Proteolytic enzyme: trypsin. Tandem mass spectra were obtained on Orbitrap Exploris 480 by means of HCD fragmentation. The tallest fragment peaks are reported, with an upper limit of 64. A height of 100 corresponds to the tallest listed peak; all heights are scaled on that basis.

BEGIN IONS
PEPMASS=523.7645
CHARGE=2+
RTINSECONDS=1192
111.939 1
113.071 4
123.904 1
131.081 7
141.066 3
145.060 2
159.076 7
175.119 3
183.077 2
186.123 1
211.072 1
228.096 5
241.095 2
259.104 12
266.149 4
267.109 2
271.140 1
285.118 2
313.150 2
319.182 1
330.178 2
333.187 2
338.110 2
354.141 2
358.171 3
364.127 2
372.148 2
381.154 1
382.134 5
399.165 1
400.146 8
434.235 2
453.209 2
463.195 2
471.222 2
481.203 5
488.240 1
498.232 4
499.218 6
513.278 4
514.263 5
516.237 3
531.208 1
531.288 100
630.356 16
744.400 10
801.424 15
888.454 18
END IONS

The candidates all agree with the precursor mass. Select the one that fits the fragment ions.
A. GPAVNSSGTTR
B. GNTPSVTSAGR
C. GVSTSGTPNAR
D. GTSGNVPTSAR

D

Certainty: very strong, 99%
Peak identities:
mz,ion
131.081,a2
141.066,b2-H2O
145.060,internal SG
159.076,b2
175.119,y1
228.096,b3-H2O
241.095,internal SGN-H2O
259.104,internal SGN
266.149,y5++
271.140,internal GNV
285.118,b4-H2O
333.187,y3
358.171,internal SGNV
399.165,b5-H2O
400.146,b5-NH3
434.235,y4
498.232,b6-H2O
499.218,b6-NH3
513.278,y5-H2O
514.263,y5-NH3
516.237,b6
531.288,y5
630.356,y6
744.400,y7
801.424,y8
888.454,y9